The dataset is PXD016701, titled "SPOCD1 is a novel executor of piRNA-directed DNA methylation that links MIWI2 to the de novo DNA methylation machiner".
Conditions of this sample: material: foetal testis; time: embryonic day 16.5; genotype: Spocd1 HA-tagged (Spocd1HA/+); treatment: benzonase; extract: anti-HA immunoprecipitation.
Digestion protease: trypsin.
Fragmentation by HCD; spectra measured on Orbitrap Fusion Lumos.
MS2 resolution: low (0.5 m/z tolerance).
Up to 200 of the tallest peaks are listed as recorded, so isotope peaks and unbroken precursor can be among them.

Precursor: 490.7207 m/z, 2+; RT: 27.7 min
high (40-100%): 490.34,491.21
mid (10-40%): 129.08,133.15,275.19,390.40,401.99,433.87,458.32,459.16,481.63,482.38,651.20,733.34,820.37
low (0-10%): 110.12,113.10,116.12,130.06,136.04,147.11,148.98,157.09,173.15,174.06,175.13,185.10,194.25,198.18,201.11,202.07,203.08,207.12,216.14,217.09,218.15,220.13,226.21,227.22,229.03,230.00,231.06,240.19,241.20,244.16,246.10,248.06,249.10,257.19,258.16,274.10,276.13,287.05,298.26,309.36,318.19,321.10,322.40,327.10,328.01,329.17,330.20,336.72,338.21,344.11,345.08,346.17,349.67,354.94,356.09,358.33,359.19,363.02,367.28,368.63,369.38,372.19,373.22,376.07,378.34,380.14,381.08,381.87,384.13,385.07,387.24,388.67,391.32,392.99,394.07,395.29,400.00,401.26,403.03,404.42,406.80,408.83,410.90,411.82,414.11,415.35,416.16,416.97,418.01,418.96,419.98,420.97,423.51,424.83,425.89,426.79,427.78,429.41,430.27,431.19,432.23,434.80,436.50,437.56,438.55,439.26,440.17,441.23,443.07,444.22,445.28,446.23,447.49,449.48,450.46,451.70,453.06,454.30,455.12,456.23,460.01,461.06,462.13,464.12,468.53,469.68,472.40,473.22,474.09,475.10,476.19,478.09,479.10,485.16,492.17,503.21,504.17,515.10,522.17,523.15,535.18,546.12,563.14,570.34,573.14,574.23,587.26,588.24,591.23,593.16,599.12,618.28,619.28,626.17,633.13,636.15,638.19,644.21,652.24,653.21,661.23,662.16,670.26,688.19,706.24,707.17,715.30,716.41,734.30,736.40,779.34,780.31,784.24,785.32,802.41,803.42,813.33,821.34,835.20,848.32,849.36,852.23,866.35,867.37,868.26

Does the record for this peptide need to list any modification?
Yep: carbamidomethylation on C1.

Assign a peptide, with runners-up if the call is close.
C[Carbamidomethyl]SDDLDKK (99%)

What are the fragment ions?
129.08 y(1)-H2O
133.15 a(1)
147.11 y(1)
220.13 a(2)
230.00 b(2)-H2O
248.06 b(2)
275.19 y(2)
345.08 b(3)-H2O
390.40 y(3)
391.32 y(3) iso1
410.90 y(7)++
478.09 b(4)
479.10 b(4) iso1
481.63 precursor-H2O++
503.21 y(4)
573.14 b(5)-H2O
591.23 b(5)
618.28 y(5)
619.28 y(5) iso1
688.19 b(6)-H2O
706.24 b(6)
707.17 b(6) iso1
715.30 y(6)-H2O
733.34 y(6)
734.30 y(6) iso1
802.41 y(7)-H2O
820.37 y(7)
821.34 y(7) iso1

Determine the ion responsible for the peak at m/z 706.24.
m/z 706.24: b(6), the first 6 residues (CSDDLD), charge 1+.

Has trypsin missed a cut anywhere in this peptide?
Uncut after K7; total 1.